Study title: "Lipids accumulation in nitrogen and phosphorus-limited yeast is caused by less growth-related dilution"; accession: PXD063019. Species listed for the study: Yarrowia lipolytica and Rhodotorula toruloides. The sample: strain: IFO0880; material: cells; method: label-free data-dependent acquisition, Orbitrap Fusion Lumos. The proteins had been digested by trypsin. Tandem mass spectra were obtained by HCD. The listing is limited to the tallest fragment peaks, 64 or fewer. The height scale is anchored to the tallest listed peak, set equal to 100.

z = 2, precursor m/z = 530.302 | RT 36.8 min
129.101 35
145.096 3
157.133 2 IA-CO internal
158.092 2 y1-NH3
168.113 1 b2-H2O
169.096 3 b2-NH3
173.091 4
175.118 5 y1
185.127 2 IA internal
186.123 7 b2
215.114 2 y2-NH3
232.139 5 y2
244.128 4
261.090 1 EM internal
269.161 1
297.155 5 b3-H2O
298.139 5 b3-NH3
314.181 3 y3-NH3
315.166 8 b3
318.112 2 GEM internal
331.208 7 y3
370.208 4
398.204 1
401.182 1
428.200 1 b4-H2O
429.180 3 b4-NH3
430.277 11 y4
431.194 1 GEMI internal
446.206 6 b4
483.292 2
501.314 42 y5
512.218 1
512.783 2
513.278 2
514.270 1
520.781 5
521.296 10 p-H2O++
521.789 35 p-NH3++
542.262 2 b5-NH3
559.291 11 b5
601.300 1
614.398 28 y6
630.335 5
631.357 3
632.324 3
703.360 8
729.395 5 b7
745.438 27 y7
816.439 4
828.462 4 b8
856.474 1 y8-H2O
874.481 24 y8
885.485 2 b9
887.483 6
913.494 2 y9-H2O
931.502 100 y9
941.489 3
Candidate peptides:
1. KGEMIAVVGR, confident, 99%
PTMs: none
Elemental formula: C45H82N14O13S
Calculated mass: 1058.5906 Da
Cleavages seen: 9 of 9
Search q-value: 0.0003
Precursor neutral mass: 1058.589 Da
Order taken from the database: none